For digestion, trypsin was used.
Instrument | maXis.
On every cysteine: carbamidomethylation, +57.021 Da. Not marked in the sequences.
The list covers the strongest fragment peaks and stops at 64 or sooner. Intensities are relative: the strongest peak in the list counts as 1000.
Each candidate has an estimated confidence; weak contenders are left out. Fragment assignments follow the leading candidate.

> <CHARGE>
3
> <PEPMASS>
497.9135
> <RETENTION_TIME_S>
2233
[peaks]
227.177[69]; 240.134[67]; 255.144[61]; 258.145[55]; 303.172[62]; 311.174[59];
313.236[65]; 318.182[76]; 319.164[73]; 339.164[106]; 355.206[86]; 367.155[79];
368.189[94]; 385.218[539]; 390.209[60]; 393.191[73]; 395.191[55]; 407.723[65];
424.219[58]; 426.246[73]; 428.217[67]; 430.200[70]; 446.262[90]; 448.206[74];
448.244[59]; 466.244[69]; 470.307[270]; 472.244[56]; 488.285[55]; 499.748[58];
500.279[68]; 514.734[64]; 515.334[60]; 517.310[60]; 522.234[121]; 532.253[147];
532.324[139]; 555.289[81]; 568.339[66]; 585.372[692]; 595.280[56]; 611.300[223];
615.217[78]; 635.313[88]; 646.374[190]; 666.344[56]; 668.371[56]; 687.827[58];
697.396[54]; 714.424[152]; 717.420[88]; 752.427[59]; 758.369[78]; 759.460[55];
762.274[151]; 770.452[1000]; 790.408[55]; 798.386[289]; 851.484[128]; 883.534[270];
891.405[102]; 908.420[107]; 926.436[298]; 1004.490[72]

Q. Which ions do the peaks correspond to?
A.
m/z 393.19: y_3 +SMR
m/z 522.23: y_4 +E
m/z 635.31: y_5 +I
m/z 798.39: y_6 +Y
m/z 926.44: y_7 +Q
m/z 532.25: y_8^2+ +H
m/z 908.42: y_7-H2O
m/z 687.83: y_11-H2O^2+
m/z 339.16: b_6-NH3^2+

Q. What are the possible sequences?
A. VESIHQYIESMR
Reliability: secure, 99%

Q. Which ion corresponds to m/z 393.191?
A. m/z 393.191 represents y_3, namely the last 3 residues (SMR), charge 1+.